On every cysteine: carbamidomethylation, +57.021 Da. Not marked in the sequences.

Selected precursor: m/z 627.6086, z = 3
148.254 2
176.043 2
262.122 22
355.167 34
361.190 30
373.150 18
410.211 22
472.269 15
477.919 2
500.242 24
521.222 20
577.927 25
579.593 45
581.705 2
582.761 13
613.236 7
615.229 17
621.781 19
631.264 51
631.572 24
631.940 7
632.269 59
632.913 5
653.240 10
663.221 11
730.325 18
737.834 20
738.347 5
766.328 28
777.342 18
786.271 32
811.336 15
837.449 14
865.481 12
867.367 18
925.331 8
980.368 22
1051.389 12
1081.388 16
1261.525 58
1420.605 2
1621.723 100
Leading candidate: no peptide assigned

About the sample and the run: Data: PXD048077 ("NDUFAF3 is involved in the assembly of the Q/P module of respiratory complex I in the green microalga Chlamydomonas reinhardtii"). The origin of the sample is Chlamydomonas reinhardtii. Experimental condition: material: purified mitochondria; extract: immunoprecipitation eluate. Protein cleavage by trypsin. MS instrument: Q Exactive.